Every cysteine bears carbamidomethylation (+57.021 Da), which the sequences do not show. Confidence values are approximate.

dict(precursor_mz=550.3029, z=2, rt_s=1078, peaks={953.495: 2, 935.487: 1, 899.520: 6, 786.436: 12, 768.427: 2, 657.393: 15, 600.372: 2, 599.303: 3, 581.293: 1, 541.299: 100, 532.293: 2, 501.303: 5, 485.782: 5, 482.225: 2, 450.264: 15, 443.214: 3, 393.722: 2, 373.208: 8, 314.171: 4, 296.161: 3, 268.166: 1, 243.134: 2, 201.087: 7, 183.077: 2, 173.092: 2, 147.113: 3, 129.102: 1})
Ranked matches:
1) EALEGVKPEK (prob. 99%)
Monoisotopic mass: 1098.5921 Da
Error: -0.8 ppm
Measured neutral mass: 1098.591 Da
Annotation:
541.299	precursor-H2O(2+)
657.393	y6
450.264	y8(2+)
786.436	y7
373.208	y3
201.087	b2
899.520	y8
485.782	y9(2+)
501.303	y4
314.171	b3
296.161	b3-H2O
443.214	b4
147.113	y1
599.303	b6
173.092	a2
953.495	b9
393.722	y7(2+)
243.134	LE internal
183.077	b2-H2O
482.225	b5-H2O
600.372	y5
768.427	y7-H2O
129.102	y1-H2O
581.293	b6-H2O
935.487	b9-H2O

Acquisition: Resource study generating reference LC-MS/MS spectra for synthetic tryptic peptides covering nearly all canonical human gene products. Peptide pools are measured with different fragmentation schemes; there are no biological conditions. Recorded for this sample: run type: standard. Fragmentation mode: HCD. Material: synthetic peptides.